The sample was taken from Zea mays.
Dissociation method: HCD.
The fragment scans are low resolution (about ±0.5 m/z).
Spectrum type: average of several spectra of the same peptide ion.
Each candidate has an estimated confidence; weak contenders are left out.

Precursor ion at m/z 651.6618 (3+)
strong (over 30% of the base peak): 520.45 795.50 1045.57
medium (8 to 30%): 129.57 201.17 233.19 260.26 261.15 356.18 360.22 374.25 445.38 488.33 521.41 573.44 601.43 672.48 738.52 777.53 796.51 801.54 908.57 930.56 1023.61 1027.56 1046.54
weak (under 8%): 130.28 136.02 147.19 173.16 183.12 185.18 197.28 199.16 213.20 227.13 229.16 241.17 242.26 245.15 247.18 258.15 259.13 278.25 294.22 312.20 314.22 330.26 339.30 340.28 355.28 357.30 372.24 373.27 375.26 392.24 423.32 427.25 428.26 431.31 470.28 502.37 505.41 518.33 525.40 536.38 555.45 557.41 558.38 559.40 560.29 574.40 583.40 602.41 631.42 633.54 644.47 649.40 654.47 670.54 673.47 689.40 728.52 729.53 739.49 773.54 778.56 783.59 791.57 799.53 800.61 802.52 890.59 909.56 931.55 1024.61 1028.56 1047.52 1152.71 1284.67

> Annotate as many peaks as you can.
y1 (147.19); y2 (260.26); b3-H2O (339.30); y3 (423.32); b4-H2O (470.28); b4 (488.33); y4-H2O (502.37); y4 (520.45); y4 isotope (521.41); a5 (573.44); b5-H2O (583.40); b5 (601.43); b5 isotope (602.41); b6-H2O (654.47); b6 (672.48); b6 isotope (673.47); y6 (738.52); y6 isotope (739.49); y7-H2O (777.53); y7 (795.50); y7 isotope (796.51); b7 (801.54); b7 isotope (802.52); y8 (908.57); y8 isotope (909.56); b8 (930.56); b8 isotope (931.55); y9 (1023.61); y9 isotope (1024.61); b9-H2O (1027.56); b9 (1045.57); b9 isotope (1046.54); y10 (1152.71); b12-H2O (1284.67)

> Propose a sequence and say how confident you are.
KLDMLAEEDLGSMPYLK
Assignment confidence: very high

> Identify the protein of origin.
Indolin-2-one monooxygenase (CYP71C2, Q43255), residues 373 to 389.

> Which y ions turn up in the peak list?
y1, y2, y3, y4, y6, y7, y8, y9 and y10.

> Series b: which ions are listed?
b4, b5, b6, b7, b8 and b9.

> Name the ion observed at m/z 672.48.
What appears at m/z 672.48 is b6, namely the first 6 residues (KLDMLA), charge 1+.